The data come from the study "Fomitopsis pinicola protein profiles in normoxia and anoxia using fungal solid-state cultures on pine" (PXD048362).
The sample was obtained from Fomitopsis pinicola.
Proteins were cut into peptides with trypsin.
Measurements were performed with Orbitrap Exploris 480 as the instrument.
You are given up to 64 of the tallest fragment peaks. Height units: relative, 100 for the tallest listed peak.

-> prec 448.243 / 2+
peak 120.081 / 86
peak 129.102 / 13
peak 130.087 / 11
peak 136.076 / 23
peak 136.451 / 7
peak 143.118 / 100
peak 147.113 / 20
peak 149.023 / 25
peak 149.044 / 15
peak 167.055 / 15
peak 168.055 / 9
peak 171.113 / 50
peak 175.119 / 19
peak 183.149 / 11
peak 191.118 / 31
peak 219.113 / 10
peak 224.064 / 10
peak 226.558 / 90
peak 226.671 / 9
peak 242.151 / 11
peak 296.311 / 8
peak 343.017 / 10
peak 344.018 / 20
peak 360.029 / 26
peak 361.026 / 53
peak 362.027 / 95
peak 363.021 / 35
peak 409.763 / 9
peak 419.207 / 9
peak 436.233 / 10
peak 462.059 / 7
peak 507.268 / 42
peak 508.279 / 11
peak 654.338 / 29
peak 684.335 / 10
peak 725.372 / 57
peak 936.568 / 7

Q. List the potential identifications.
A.
1) GLAFANFR	firm, 99%

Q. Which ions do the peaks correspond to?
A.
120.081 → imm. F
143.118 → a2
171.113 → b2
175.119 → y1
191.118 → internal AF-CO
219.113 → internal AF
242.151 → b3
419.207 → y3-NH3
436.233 → y3
507.268 → y4
654.338 → y5
725.372 → y6

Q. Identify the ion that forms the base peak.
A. The identity of the m/z 143.118 peak is a2: the first 2 residues (GL), charge 1+, minus CO.

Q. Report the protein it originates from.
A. R3H domain protein (DAEQUDRAFT_702549, A0A165U193, Daedalea quercina), residues 178 to 185; it is shared, with other genes numbering 1.